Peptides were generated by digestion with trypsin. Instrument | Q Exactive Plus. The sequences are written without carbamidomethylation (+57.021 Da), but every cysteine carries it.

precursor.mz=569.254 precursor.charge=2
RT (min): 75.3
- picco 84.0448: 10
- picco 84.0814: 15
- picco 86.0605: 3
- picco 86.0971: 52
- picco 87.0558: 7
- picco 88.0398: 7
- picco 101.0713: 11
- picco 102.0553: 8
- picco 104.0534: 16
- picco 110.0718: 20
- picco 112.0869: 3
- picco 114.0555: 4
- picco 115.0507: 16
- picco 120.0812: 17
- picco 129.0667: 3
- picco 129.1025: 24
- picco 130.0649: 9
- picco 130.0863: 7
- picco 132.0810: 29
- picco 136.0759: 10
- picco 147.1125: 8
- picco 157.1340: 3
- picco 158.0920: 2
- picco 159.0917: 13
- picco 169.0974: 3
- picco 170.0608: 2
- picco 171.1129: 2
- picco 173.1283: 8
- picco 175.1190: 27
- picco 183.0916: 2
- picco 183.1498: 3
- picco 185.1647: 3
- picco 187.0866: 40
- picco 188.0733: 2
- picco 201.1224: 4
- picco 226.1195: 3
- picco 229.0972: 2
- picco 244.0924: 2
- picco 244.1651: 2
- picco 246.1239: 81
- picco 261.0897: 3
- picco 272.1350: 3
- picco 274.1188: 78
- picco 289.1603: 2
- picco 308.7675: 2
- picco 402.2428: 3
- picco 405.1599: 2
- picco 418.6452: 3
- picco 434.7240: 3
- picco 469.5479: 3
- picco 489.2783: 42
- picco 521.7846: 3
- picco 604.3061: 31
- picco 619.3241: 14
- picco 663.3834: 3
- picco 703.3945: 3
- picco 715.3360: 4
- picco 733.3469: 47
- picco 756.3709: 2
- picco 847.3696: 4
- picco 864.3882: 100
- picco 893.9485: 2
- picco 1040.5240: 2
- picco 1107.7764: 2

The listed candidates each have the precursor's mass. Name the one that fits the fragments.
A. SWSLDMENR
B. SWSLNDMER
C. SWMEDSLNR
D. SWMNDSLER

Answer: C

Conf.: 0.99
Peak labels: 864.3882 (y7), 246.1239 (a2), 274.1188 (b2), 86.0971 (L/I immonium), 733.3469 (y6), 489.2783 (y4), 604.3061 (y5), 175.1190 (y1), 104.0534 (M immonium), 159.0917 (W immonium), 84.0448 (E-H2O immonium), 102.0553 (E immonium), 173.1283 (SL-CO internal), 87.0558 (N immonium), 88.0398 (D immonium), 715.3360 (y6-H2O), 847.3696 (y7-NH3), 201.1224 (SL internal), 261.0897 (ME internal), 112.0869 (R-NH3 immonium), 272.1350 (y2-NH3), 402.2428 (y3), 158.0920 (y1-NH3), 289.1603 (y2), 405.1599 (b3)